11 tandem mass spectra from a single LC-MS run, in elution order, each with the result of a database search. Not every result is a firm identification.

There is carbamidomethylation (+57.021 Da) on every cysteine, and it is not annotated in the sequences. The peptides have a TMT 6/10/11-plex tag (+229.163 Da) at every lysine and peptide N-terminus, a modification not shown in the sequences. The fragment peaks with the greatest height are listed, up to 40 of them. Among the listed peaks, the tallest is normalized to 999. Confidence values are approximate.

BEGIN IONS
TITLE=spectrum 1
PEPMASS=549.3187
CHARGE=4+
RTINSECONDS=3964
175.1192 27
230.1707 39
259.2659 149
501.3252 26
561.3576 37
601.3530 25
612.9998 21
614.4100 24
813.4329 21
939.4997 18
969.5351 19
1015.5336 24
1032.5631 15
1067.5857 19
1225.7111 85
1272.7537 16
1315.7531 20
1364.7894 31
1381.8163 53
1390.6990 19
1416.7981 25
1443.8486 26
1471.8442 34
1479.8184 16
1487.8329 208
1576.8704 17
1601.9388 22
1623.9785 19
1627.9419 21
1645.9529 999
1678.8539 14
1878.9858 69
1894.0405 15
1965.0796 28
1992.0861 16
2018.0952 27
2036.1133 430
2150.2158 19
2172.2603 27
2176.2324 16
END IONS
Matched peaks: -
Top hit: no confident match
Neutral mass: 2193.246 Da

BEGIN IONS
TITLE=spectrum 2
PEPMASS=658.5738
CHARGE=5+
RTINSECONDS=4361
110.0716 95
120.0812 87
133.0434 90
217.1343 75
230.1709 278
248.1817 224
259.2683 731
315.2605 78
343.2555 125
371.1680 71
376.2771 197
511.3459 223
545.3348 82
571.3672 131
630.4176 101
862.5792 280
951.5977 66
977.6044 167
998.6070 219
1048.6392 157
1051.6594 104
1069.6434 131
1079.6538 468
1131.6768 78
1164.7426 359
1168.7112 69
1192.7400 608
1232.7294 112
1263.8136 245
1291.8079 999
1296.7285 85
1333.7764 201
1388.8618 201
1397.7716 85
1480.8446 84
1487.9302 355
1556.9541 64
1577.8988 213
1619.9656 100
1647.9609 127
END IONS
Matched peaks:
1291.8079  b10
1192.7400  b9
1079.6538  b8
1164.7426  a9
1487.9302  b12
862.5792  y3
230.1709  whole tag
1263.8136  a10
1577.8988  y10-CH4SO
1388.8618  b11
1333.7764  y8-CH4SO
376.2771  y1
977.6044  y4
1048.6392  y5
1647.9609  b13
343.2555  b1
1232.7294  y7-CH4SO
1051.6594  a8
1619.9656  a13
133.0434  imm C(cam)
120.0812  imm F
1296.7285  y7
1397.7716  y8
1480.8446  y9-CH4SO
315.2605  a1
1131.6768  y6-CH4SO
951.5977  b7
Top hit: IGIRPGQQIVPVCPFTTM[+15.9949]AN[+0.9840]EKK
ID confidence: high, 99%
Bond coverage: 14 of 22 | From protein: Putative aminopeptidase YtoP (ytoP, O34924) | Neutral mass: 3287.833 Da

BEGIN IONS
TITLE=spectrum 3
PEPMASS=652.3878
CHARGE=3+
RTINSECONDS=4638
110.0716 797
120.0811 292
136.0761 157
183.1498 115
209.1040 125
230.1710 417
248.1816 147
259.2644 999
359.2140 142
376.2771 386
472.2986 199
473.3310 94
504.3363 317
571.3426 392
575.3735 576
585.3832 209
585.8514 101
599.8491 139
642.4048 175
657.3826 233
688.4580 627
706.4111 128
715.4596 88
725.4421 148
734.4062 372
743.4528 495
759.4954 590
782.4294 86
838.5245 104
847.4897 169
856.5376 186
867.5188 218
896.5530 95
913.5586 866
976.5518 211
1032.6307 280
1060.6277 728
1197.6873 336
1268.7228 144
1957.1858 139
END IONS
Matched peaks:
230.1710  whole tag
571.3426  b4
376.2771  y1
734.4062  b5
657.3826  y4
867.5188  y6
847.4897  b6
136.0761  imm Y
706.4111  a5
473.3310  y2
Top hit: VGANYLQLPIN[-17.0265]SPK
ID confidence: medium, 70%
Close rivals: something else [very low, 30%]
Neutral mass: 1954.142 Da

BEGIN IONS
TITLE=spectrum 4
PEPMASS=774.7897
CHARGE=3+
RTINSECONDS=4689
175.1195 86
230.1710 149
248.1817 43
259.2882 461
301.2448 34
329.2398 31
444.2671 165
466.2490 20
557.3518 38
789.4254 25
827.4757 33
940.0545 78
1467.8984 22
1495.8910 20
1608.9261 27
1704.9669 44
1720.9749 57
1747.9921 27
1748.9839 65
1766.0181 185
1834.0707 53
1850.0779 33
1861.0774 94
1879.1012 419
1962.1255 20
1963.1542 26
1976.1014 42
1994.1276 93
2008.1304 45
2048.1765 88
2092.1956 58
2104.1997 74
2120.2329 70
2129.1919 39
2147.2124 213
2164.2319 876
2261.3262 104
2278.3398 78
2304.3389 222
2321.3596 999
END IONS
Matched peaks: -
Top hit: not identified
Neutral mass: 2321.347 Da

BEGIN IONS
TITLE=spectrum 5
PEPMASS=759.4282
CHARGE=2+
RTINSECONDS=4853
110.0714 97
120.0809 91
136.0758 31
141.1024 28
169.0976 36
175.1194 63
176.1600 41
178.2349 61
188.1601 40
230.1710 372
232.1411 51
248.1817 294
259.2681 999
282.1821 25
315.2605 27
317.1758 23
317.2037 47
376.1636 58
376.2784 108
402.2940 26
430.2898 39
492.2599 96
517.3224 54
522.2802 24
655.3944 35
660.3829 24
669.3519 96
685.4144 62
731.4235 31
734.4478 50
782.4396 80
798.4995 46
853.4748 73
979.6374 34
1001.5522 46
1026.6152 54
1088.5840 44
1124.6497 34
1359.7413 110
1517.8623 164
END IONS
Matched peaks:
230.1710  whole tag
1517.8623  precursor
492.2599  y3
175.1194  y1
685.4144  b5
376.1636  y2-NH3
517.3224  b3
1026.6152  b8
317.2037  b1
798.4995  b6
1001.5522  y8
1088.5840  y9
430.2898  b2
402.2940  a2
Top hit: SLSPALIDVW[+31.9898]R
ID confidence: fairly high, 90%
Bond coverage: 7 of 10 | From protein: Sporulation protein YpeB (ypeB, P38490) | Neutral mass: 1516.842 Da

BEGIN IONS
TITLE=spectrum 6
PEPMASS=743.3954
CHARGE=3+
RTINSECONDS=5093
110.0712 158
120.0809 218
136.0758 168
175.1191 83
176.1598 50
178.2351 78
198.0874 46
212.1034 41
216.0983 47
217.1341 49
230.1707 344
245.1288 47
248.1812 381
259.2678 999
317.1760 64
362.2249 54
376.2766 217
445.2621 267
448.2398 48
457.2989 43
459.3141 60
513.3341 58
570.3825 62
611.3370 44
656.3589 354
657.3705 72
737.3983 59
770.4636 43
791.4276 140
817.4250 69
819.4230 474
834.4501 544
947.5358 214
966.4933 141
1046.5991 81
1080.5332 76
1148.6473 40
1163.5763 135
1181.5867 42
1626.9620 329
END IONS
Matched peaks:
834.4501  y7
819.4230  b5
656.3589  b4
230.1707  whole tag
445.2621  b2
120.0809  imm F
947.5358  y8
136.0758  imm Y
966.4933  b6
791.4276  a5
1163.5763  b8-H2O
175.1191  y1
1046.5991  y9
1080.5332  b7
817.4250  y7-NH3
737.3983  y6
217.1341  int PF-CO
216.0983  int NT
245.1288  int PF
198.0874  int NT-H2O
1181.5867  b8
212.1034  int PN
Top hit: SQPNYFNTVIPFQSSLR as its M+1 isotope
ID confidence: high, 99%
Bond coverage: 10 of 16 | From protein: Uncharacterized protein YojO (yojO, O31849) | Neutral mass: 2227.164 Da (M+1 peak)

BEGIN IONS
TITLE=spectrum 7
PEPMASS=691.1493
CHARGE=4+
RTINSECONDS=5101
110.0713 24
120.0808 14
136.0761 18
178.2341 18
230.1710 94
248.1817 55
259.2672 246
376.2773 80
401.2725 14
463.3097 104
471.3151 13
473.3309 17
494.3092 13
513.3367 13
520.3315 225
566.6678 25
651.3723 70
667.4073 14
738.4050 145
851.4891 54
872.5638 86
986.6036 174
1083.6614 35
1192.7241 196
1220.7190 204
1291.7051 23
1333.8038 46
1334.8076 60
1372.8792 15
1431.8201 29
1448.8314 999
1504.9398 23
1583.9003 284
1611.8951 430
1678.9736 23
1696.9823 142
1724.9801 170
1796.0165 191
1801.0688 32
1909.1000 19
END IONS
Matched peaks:
1448.8314  b9
1611.8951  b10
1583.9003  a10
520.3315  y3
1220.7190  b7
1192.7241  a7
1796.0165  b12
986.6036  b5
1724.9801  b11
738.4050  y5
1696.9823  a11
463.3097  y2
230.1710  whole tag
872.5638  b4
376.2773  y1
651.3723  y4
1334.8076  b8 13C
851.4891  y6
1333.8038  b8
1083.6614  b6
110.0713  imm H
1909.1000  b13
136.0761  imm Y
667.4073  b8++
Top hit: LGKDNPHLDYIAILSMGSK as its M+2 isotope
ID confidence: high, 99%
Bond coverage: 15 of 18 | From protein: Oligoribonuclease NrnB (nrnB, O31824) | Neutral mass: 2760.568 Da (M+2 peak)

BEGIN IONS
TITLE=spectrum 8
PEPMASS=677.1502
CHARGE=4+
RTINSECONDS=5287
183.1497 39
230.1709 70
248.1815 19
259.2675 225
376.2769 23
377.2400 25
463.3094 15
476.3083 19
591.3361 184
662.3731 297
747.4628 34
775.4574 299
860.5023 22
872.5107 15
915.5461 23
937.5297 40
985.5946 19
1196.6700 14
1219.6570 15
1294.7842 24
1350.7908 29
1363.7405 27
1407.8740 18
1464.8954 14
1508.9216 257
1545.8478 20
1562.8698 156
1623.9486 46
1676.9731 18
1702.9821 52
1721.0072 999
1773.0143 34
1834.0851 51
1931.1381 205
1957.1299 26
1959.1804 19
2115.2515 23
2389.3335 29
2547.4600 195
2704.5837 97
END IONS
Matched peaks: -
Top hit: unknown
Neutral mass: 2704.572 Da

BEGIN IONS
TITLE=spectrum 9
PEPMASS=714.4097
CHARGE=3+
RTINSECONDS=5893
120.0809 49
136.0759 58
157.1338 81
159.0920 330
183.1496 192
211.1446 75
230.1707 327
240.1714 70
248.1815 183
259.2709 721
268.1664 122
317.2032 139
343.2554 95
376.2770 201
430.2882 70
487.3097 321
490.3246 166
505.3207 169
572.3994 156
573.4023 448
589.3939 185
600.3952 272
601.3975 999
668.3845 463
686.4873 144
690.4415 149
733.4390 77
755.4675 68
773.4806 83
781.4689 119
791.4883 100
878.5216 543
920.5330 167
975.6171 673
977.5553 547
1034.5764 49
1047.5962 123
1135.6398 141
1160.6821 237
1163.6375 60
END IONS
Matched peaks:
977.5553  b7
878.5216  y5
668.3845  y3
159.0920  imm W
230.1707  whole tag
487.3097  y2-H2O
376.2770  y1
183.1496  int PI-CO
589.3939  b3
505.3207  y2
920.5330  b6
490.3246  b2
690.4415  b4
1135.6398  a8
781.4689  y4
791.4883  b5
343.2554  b1
773.4806  b5-H2O
211.1446  int PI
1163.6375  b8
136.0759  imm Y
120.0809  imm F
Top hit: IFVTTEGWVPIYEK as its M+1 isotope
ID confidence: high, 99%
Bond coverage: 13 of 13 | From protein: Acireductone dioxygenase (mtnD, O31669) | Neutral mass: 2140.207 Da (M+1 peak)

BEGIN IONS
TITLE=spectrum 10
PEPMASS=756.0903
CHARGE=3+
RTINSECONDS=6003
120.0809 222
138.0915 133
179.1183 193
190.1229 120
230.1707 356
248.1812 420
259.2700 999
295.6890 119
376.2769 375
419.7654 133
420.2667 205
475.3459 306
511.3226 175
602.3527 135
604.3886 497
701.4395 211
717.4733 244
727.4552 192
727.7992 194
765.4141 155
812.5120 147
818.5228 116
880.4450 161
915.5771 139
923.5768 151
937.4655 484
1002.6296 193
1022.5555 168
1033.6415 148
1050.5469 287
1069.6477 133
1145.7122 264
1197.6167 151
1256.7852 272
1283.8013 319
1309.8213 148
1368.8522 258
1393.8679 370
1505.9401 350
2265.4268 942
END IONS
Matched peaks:
604.3886  y3
376.2769  y1
230.1707  whole tag
475.3459  y2
717.4733  y4
120.0809  imm F
511.3226  b2-H2O
915.5771  y6
1069.6477  y8
818.5228  y5
Top hit: LWGYNGEFPGPTIEVK as its M+1 isotope
ID confidence: medium, 65%
Close rivals: LWGYN[+0.9840]GEFPGPTIEVK [very low, 20%]
From protein: Laccase (cotA, M9Y1F2) | Neutral mass: 2265.249 Da (M+1 peak)

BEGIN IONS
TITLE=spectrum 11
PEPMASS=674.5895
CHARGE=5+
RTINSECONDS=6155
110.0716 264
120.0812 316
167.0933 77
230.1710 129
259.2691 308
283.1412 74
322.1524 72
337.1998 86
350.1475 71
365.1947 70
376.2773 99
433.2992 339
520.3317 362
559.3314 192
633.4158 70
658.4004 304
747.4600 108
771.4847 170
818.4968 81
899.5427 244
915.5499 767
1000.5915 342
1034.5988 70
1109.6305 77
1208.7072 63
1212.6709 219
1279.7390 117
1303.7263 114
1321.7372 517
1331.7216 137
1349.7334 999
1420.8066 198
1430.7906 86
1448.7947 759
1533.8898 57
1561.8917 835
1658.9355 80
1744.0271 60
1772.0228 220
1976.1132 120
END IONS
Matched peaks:
1349.7334  b10
1561.8917  b12
915.5499  y7
1448.7947  b11
1321.7372  a10
520.3317  y3
1000.5915  b7
433.2992  y2
120.0812  imm F
658.4004  b4
110.0716  imm H
899.5427  b6
1772.0228  b14
1212.6709  b9
1420.8066  a11
559.3314  b3
771.4847  b5
1331.7216  b10-H2O
230.1710  whole tag
1976.1132  b16
1279.7390  y11
747.4600  y5
376.2773  y1
1430.7906  b11-H2O
818.4968  y6
1658.9355  b13
1109.6305  y9
283.1412  int PAN
350.1475  int PDH
633.4158  y4
1034.5988  y8-H2O
365.1947  int AVGH
1208.7072  y10
1744.0271  a14
1533.8898  a12
Top hit: VTEVLQTPDHVLPLFGLAVGHPANLSGK as its M+1 isotope
ID confidence: high, 99%
Bond coverage: 22 of 27 | From protein: FMN reductase (NADPH) (nfrA1, P39605) | Neutral mass: 3367.911 Da (M+1 peak)

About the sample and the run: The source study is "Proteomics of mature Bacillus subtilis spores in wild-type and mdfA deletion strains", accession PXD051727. The sample was obtained from Bacillus subtilis PY79. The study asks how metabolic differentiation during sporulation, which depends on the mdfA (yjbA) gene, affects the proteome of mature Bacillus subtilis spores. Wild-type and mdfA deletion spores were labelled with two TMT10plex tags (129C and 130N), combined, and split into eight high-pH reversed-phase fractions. Sample details: strain: PY79; material: mature spores; extract: high pH reversed-phase peptide fraction; fraction: 7. Digestion enzyme: trypsin. Note that the instrument was Orbitrap Fusion.